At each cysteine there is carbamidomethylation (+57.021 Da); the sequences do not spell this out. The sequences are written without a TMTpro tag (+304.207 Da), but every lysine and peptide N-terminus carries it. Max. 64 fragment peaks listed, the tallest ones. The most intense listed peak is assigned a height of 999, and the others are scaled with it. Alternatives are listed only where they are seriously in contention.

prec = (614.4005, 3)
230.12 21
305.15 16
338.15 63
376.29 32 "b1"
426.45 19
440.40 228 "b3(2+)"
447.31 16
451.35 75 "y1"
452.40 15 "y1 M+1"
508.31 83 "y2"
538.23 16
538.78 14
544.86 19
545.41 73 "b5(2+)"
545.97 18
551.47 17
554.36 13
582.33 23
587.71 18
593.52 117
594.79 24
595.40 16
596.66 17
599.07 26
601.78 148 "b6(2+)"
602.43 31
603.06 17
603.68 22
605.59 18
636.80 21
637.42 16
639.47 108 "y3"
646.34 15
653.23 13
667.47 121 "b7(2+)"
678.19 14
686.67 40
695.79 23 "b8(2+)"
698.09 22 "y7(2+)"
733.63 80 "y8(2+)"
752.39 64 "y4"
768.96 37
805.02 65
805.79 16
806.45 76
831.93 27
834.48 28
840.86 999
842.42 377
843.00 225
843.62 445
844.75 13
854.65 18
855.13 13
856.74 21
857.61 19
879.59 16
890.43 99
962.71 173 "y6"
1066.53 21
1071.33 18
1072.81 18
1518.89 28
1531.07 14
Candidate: AAKPLLMGK
Chance of being right: 99%
Modifications: only the fixed ones
Formula: C66[13C]21H152N14[15N]6O19S
Calculated monoisotopic mass: 1840.1790 Da
Precursor error: +0.4 ppm
Backbone bonds with an ion: 7 of 8
Source protein: Retinal-specific phospholipid-transporting ATPase ABCA4 (Abca4, O35600)
Species: Mus musculus
Measured neutral mass: 1840.180 Da

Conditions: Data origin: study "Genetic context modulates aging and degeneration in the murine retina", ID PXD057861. Taxon: Mus musculus. Sample details: material: retina; mixed conditions: nine mouse strains at 4, 12 and 18 months, both sexes, plus pooled carrier channel. The protease used was trypsin. Mass spectrometer: Orbitrap Eclipse. Fragmentation method: CID. MS2 resolution: low (0.5 m/z tolerance).